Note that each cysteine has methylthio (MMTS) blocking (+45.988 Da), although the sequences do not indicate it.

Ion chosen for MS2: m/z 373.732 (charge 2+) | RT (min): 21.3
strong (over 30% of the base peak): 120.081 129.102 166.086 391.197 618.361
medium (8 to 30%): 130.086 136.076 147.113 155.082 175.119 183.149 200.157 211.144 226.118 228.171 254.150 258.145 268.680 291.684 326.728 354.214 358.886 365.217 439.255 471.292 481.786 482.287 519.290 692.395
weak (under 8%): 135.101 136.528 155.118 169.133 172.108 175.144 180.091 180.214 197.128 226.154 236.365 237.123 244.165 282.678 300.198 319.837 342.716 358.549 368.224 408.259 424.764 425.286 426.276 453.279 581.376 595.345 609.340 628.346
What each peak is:
ion	m/z
y1	166.086
y2	237.123
y4	391.197
y5	519.290
y6	618.361
b2	228.171
b6	581.376
b2-NH3	211.144
b6-NH3++	282.678
parent-NH3++	365.217
internal PG	155.082
internal PGA	226.118
internal KP	226.154
internal KPGA	354.214
imm(F)	120.081
Call: KVKPGAF (near certain, 98%)
Modified residues: none
Theoretical neutral mass: 745.4487 Da
Bond coverage: 5 of 6

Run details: The sample was obtained from Marchantia polymorpha. Peptides were generated by digestion with trypsin. MS/MS on Orbitrap Exploris 480, fragmentation by HCD.